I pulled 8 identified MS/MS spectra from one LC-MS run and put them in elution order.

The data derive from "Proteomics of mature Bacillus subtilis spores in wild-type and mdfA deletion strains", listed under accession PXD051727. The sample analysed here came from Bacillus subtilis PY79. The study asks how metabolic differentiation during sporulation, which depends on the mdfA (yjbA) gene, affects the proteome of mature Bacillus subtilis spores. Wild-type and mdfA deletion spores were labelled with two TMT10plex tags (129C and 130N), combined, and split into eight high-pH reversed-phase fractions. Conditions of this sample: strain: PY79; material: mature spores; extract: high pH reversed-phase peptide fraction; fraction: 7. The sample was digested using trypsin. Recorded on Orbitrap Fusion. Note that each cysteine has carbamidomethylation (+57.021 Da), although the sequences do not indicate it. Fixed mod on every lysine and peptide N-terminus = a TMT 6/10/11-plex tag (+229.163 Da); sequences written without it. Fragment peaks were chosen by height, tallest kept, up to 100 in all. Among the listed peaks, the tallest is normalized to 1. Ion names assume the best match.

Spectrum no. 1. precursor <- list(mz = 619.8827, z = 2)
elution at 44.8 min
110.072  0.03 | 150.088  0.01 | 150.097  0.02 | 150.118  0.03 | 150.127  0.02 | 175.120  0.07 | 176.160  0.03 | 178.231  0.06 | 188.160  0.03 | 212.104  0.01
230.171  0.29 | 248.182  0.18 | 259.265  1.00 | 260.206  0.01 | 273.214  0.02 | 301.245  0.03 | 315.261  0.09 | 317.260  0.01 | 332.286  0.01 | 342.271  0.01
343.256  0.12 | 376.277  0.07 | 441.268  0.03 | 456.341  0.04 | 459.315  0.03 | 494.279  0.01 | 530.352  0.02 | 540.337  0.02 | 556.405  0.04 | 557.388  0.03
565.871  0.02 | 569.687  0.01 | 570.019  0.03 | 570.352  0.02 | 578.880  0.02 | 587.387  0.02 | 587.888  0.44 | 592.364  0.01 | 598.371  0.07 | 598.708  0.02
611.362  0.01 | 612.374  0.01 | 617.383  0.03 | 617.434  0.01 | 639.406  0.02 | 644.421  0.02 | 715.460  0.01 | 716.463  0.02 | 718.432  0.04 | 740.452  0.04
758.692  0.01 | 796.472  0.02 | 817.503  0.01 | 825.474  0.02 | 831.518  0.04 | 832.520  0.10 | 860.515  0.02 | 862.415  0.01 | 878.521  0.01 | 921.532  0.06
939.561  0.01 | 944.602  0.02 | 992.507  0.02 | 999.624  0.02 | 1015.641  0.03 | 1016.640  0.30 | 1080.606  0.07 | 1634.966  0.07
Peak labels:
ion	m/z
y1+ +K	376.277
b1+ +I	343.256
b2+ +L	456.341
b3+ +T	557.388
b4+ +S	644.421
b5+ +A	715.460
y2-CH4SO+	459.315
y3-CH4SO+	530.352
y4-CH4SO+	617.383
y5-CH4SO+	718.432
y6-CH4SO+	831.518
a1+	315.261
prec-CH4SO++	587.387
cleaved tag	230.171
prec-CH4SO++ iso1	587.888
b5+ iso1	716.463
y6-CH4SO+ iso1	832.520
What it could be:
1. ILTSAM[Oxidation]K as its M+1 isotope [0.85]

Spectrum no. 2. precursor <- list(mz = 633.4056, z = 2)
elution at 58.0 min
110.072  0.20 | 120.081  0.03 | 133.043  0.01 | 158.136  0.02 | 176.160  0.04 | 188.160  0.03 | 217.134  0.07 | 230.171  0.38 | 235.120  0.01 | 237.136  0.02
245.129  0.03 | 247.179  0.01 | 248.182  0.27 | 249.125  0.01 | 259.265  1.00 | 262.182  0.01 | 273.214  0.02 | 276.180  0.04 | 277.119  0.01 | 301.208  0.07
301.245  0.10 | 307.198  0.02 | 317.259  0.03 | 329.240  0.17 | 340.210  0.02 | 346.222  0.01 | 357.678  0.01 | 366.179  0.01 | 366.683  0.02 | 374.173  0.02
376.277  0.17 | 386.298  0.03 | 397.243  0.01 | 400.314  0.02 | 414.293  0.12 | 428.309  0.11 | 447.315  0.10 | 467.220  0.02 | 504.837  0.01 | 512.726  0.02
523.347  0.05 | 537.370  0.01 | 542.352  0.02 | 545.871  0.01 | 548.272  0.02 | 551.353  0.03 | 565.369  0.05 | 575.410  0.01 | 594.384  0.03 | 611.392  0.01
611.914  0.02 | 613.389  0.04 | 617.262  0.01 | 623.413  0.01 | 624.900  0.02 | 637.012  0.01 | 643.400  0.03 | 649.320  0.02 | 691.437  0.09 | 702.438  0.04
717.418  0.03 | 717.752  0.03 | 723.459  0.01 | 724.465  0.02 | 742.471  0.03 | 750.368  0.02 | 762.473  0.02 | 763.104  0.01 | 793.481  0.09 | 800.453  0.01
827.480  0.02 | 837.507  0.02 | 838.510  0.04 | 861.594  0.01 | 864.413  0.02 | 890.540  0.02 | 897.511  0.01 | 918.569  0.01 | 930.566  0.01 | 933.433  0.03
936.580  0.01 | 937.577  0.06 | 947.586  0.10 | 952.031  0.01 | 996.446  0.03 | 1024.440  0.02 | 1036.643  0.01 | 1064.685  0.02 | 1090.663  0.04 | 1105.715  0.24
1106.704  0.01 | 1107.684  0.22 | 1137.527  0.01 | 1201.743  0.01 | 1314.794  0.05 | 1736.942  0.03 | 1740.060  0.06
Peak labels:
ion	m/z
y1+ +K	376.277
y2+ +F	523.347
y4+ +TV	723.459
y5+ +N	837.507
y6+ +V	936.580
b1+ +V	329.240
b2+ +V	428.309
b3+ +N	542.352
b4+ +T	643.400
b5+ +V	742.471
y6-H2O+	918.569
b5-H2O+	724.465
a1+	301.245
a2+	400.314
Imm-F	120.081
cleaved tag	230.171
y5+ iso1	838.510
y6+ iso1	937.577
What it could be:
1. VVNTVFK as its M+1 isotope [0.98]

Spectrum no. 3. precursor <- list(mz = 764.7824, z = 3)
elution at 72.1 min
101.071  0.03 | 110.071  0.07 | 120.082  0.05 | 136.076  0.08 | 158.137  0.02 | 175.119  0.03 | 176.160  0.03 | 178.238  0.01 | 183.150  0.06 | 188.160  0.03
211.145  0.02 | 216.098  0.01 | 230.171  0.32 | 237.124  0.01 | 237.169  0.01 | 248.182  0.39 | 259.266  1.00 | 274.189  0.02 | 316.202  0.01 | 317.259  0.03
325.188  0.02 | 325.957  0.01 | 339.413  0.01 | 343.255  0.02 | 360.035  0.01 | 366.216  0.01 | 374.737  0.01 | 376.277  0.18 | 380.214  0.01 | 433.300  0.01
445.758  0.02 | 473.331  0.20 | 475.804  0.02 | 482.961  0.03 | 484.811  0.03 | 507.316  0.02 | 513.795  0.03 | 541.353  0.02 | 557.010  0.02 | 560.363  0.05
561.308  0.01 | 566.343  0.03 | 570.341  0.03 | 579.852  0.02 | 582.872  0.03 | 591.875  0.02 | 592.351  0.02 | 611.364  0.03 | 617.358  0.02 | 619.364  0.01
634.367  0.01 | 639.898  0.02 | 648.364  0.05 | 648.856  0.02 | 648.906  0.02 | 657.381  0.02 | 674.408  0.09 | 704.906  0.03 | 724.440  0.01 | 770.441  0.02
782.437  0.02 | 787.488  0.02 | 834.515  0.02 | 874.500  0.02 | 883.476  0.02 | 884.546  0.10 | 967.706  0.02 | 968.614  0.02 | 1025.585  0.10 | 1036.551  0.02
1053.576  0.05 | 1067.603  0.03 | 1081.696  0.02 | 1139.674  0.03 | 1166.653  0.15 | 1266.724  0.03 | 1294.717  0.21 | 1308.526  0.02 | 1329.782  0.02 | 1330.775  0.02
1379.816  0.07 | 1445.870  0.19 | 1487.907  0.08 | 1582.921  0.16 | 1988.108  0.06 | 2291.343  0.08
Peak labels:
ion	m/z
y1+ +K	376.277
y2+ +P	473.331
y2++	237.169
y3+ +S	560.363
y4+ +N	674.408
y5+ +I	787.488
y6+ +P	884.546
b6++	445.758
b7+ +Y	1053.576
b8+ +L	1166.653
b9+ +Q	1294.717
y4-NH3+	657.381
b7-NH3+	1036.551
a7+	1025.585
a9+	1266.724
prec+	2291.343
int(PIN)	325.188
Imm-Q	101.071
Imm-Y	136.076
cleaved tag	230.171
What it could be:
1. YRVGANYLQLPINSPK as its M+1 isotope [0.99]

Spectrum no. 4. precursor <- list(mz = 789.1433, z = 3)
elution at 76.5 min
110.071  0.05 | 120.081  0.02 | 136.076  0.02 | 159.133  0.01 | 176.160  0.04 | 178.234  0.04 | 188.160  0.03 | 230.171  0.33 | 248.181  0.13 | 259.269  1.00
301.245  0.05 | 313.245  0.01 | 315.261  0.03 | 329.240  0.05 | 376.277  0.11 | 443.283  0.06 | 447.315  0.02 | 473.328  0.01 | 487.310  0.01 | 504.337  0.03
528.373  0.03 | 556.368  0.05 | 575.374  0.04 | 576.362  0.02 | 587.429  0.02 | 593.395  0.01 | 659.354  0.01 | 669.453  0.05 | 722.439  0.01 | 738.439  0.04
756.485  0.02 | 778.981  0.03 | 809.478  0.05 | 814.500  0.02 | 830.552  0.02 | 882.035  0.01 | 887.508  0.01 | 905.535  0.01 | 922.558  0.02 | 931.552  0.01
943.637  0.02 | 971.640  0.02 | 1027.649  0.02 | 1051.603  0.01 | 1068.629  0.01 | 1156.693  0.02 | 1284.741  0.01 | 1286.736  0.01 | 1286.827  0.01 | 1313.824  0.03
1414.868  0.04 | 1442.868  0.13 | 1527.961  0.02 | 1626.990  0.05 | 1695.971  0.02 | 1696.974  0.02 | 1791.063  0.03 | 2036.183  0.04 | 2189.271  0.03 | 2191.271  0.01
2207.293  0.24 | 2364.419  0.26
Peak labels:
ion	m/z
y1+ +K	376.277
y2+ +Q	504.337
y3+ +A	575.374
y4+ +Y	738.439
y5+ +A	809.478
y6+ +I	922.558
y7+ +E	1051.603
y11+	1695.971
y14+ +NLL	2036.183
b1+ +V	329.240
b2+ +N	443.283
b3+ +L	556.368
b4+ +L	669.453
b5+ +S	756.485
b8+ +AKE	1313.824
b9+ +E	1442.868
b11+ +IA	1626.990
y2-NH3+	487.310
y6-NH3+	905.535
y12-H2O+	1791.063
a1+	301.245
a3+	528.373
a9+	1414.868
prec+	2364.419
Imm-Y	136.076
cleaved tag	230.171
y11+ iso1	1696.974
What it could be:
1. VNLLSAKEEIAYAQK as its M+1 isotope [0.99]

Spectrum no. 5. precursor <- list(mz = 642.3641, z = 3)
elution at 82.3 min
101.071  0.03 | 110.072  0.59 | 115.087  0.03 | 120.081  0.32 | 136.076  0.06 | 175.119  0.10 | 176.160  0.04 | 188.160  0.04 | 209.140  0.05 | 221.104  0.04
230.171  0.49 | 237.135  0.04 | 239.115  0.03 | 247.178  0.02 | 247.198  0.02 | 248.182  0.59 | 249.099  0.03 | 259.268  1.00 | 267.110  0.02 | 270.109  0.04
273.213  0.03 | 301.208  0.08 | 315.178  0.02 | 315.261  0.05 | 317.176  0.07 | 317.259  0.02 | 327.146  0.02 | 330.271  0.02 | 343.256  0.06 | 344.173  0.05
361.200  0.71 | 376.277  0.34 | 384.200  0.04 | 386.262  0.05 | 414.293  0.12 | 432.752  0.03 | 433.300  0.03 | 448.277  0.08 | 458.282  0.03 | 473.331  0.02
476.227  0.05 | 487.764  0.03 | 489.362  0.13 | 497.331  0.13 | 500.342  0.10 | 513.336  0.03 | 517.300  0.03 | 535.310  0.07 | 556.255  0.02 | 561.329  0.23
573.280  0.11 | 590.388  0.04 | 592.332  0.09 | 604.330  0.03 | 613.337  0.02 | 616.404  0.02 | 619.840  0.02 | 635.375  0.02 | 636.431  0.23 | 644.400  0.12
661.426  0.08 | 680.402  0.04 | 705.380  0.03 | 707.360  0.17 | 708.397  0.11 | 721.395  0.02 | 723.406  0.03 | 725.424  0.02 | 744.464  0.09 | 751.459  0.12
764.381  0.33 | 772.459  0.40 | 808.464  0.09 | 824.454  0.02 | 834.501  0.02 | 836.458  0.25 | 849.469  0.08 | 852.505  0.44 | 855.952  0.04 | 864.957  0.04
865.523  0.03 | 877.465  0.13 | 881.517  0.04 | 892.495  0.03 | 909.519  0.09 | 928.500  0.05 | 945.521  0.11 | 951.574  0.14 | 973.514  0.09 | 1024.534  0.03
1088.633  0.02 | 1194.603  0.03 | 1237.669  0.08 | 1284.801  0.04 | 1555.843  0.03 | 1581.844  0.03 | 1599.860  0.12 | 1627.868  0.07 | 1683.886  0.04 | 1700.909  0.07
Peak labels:
ion	m/z
y1+ +K	376.277
y2+ +L	489.362
y3+ +F	636.431
y4+ +D	751.459
y5+ +T	852.505
y6+ +V	951.574
y7+ +H	1088.633
y11+	1581.844
b1+ +L	343.256
b2+ +A	414.293
b3+ +M[Oxidation]	561.329
b4+ +F	708.397
b5+ +Q	836.458
b6+ +H	973.514
y5-H2O+	834.501
b3-CH4SO+	497.331
b4-CH4SO+	644.400
b5-CH4SO+	772.459
b6-CH4SO+	909.519
a1+	315.261
a4+	680.402
a5+	808.464
a6+	945.521
Imm-Q	101.071
Imm-H	110.072
Imm-F	120.081
cleaved tag	230.171
What it could be:
1. LAM[Oxidation]FQHVTDFLK as its M+1 isotope [0.99]

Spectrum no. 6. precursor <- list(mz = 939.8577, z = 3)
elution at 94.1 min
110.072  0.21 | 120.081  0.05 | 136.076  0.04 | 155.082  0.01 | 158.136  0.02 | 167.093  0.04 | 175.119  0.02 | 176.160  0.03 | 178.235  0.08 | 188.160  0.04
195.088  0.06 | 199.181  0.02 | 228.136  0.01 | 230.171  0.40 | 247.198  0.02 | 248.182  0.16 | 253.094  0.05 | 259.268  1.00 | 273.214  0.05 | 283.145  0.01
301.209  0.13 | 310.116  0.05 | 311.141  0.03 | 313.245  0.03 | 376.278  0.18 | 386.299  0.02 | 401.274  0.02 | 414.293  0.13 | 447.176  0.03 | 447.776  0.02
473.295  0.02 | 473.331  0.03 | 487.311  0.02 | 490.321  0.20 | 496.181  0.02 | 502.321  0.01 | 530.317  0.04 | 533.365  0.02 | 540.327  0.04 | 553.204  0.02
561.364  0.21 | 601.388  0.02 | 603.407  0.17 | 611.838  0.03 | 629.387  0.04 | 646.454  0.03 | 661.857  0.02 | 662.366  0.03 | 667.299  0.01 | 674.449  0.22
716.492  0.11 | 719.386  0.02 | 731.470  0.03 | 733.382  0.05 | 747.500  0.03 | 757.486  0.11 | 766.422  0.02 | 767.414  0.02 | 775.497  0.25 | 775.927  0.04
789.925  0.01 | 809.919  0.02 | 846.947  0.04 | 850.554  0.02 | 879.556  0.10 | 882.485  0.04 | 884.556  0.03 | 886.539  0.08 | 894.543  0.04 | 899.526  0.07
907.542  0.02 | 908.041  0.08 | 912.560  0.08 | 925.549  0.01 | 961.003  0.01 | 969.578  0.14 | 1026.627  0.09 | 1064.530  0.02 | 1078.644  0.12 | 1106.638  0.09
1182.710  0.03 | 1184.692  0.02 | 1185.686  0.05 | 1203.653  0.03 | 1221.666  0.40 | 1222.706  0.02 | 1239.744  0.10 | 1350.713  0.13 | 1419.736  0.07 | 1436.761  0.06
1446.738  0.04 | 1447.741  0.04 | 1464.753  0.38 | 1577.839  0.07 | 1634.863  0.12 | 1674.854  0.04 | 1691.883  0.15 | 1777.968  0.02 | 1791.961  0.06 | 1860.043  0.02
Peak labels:
ion	m/z
y1+ +K	376.278
y2+ +N	490.321
y3+ +L	603.407
y4+ +L	716.492
y5+ +Y	879.556
y6+ +F	1026.627
y8+ +GV	1182.710
y9+ +G	1239.744
b1+ +A	301.209
b2+ +I	414.293
b3+ +F	561.364
b4+ +L	674.449
b5+ +T	775.497
b6+ +H	912.560
b7+ +G	969.578
b8+ +H	1106.638
b9+ +D	1221.666
b10+ +E	1350.713
b11+ +N	1464.753
b12+ +I	1577.839
b13+ +G	1634.863
b14+ +G	1691.883
y2-NH3+	473.295
y9-NH3+	1222.706
b5-H2O+	757.486
b6-H2O+	894.543
b6-H2O++	447.776
b9-H2O+	1203.653
b11-H2O+	1446.738
b14-NH3+	1674.854
b16-NH3++	961.003
a1+	273.214
a2+	386.299
a3+	533.365
a4+	646.454
a5+	747.500
a6+	884.556
a8+	1078.644
a11+	1436.761
int(HG-CO)	167.093
int(HG)	195.088
int(NI)	228.136
int(HD)	253.094
int(FY-CO)	283.145
int(GHD)	310.116
int(FY)	311.141
int(HGHD)	447.176
int(HDEN)	496.181
Imm-H	110.072
Imm-F	120.081
Imm-Y	136.076
cleaved tag	230.171
b11-H2O+ iso1	1447.741
What it could be:
1. AIFLTHGHDENIGGVFYLLNK as its M+1 isotope [0.99]

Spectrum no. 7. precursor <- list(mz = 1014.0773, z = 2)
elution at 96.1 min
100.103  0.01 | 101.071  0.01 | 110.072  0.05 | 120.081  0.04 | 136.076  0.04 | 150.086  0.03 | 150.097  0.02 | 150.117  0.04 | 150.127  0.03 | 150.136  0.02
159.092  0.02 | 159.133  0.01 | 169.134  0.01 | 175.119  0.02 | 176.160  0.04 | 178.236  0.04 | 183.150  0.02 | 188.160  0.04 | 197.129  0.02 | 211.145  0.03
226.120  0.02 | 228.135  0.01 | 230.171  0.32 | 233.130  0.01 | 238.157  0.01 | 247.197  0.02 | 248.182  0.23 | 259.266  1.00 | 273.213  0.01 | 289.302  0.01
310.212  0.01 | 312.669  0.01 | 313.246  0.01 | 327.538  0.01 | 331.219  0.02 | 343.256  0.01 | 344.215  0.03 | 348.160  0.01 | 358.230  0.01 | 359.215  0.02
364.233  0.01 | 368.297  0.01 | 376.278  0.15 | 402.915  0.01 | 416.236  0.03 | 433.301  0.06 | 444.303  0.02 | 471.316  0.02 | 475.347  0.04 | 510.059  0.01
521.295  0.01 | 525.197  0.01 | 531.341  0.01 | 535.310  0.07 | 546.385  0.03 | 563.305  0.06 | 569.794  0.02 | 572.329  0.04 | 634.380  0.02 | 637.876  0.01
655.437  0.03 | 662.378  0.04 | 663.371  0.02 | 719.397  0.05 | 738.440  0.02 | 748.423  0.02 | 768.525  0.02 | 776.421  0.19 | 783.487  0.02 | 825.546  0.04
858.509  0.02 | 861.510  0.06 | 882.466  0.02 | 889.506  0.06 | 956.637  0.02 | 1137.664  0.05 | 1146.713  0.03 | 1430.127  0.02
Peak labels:
ion	m/z
y1+ +K	376.278
y2+ +V	475.347
y3+ +A	546.385
y8+	1137.664
b1+ +E	359.215
b2+ +G	416.236
b3+ +F	563.305
b4+ +V	662.378
b5+ +N	776.421
b6+ +I	889.506
a1+	331.219
a3+	535.310
a4+	634.380
a5+	748.423
a6+	861.510
Imm-F	120.081
Imm-Y	136.076
cleaved tag	230.171
What it could be:
1. EGFVNIPIMSYAVK as its M+1 isotope [0.99]

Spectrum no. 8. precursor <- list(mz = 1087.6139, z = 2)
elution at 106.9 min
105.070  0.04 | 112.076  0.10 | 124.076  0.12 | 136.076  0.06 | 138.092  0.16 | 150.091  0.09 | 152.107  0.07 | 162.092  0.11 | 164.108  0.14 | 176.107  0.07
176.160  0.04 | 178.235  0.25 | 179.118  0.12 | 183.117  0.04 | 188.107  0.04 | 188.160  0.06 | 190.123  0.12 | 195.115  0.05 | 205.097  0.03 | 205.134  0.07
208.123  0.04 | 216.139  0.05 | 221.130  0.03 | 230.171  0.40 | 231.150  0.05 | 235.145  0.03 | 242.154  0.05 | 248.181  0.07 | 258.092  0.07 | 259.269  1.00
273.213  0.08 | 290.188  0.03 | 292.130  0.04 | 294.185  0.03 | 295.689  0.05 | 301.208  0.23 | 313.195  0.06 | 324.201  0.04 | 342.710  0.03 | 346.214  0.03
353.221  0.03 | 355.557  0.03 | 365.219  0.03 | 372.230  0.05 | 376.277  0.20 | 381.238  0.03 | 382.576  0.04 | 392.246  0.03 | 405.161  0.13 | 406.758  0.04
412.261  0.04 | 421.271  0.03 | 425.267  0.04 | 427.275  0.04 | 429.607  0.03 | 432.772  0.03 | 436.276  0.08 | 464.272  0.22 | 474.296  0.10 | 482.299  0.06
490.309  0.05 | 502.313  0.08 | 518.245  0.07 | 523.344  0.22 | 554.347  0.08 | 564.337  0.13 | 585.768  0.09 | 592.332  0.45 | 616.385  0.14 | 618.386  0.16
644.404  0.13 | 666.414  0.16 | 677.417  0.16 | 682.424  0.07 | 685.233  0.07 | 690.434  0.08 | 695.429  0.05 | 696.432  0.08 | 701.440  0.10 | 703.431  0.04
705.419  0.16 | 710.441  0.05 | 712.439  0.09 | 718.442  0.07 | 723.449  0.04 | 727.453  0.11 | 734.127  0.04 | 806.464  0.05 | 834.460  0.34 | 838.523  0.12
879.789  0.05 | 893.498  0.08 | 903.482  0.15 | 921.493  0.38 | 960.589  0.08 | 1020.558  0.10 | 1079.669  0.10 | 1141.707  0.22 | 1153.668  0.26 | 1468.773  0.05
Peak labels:
ion	m/z
y1+ +K	376.277
y2+ +F	523.344
y7+	1153.668
b1+ +A	301.208
b2+ +Y	464.272
b3+ +Q	592.332
b4+ +I	705.419
b5+ +E	834.460
b6+ +S	921.493
b7+ +V	1020.558
b6-H2O+	903.482
a1+	273.213
a2+	436.276
a3+	564.337
a4+	677.417
a5+	806.464
a6+	893.498
int(PCF)	405.161
int(PCFL)	518.245
Imm-Y	136.076
cleaved tag	230.171
What it could be:
1. AYQIESVPCFLLFK as its M+1 isotope [0.99]